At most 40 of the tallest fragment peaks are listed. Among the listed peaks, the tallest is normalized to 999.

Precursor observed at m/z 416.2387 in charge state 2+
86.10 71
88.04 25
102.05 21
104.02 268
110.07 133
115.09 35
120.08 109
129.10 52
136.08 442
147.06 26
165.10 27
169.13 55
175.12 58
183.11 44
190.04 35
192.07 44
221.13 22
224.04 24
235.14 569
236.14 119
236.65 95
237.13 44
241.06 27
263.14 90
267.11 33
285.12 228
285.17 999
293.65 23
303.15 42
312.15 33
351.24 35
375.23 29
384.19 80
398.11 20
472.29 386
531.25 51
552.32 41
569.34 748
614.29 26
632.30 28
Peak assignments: 175.12 [y1 +R] | 375.23 [y3 +SL] | 472.29 [y4 +P] | 236.65 [y4 2+] | 569.34 [y5 +P] | 285.17 [y5 2+] | 263.14 [b2 +YV] | 552.32 [y5-NH3] | 235.14 [a2] | 86.10 [imm L/I] | 136.08 [imm Y]
Top candidate: YVPPSLR, confident, 98%
Modified residues: none
Chemical formula: C39H62N10O10
Precursor error: -2.6 ppm
Explained intensity: 67%
Order not fixed by the main ion series: Y1-V2, S5-L6

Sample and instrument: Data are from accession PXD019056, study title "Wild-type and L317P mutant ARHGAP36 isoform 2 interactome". Taxon: Mus musculus. The sample: strain: NIH-3T3; material: fibroblast cells; treatment: retroviral transduction of ARHGAP36-LAP; time: 24 hours after transduction; medium: DMEM with 10% calf serum; extract: LAP tandem affinity purification (anti-GFP and S-protein beads), on-bead digest. Cleaved with trypsin.